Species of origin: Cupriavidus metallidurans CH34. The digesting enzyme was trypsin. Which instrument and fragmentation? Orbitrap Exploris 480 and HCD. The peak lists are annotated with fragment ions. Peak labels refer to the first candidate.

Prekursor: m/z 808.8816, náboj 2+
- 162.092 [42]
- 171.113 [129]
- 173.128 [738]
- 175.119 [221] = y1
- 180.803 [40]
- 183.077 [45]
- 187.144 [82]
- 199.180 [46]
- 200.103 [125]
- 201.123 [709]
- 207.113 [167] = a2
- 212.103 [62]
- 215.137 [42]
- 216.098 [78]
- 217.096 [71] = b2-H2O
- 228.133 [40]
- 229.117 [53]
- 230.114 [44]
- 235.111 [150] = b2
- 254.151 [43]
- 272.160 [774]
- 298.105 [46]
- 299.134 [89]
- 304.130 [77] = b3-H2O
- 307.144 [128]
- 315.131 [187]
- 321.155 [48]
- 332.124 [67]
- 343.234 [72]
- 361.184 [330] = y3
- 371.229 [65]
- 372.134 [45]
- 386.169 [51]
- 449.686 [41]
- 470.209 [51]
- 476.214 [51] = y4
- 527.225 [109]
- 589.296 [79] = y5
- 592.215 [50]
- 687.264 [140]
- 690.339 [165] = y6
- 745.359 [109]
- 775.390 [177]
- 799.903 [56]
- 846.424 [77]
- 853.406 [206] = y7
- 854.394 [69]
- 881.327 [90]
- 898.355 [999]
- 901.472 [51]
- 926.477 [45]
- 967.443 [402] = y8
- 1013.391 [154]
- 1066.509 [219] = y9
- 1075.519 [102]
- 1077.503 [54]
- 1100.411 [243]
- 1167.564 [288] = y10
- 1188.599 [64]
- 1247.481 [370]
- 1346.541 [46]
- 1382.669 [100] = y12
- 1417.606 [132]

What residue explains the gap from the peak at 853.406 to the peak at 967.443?
Peak-to-peak difference 114.037; matches asparagine (N), residue mass 114.043.

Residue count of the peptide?
14 residues long.

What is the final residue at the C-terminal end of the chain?
R (arginine).

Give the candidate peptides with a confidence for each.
{"FSSQTVNYTLDGER": "99%"}
Apparently also in the isolation window: TVAVFSDPNC[Carbamidomethyl]GYC[Carbamidomethyl]K [z=2] - b2 201.123, b3 272.160, y2 307.144, b4 371.229, y3 470.209, y4 527.225, y5 687.264, y7 898.355, y9 1100.411, y10 1247.481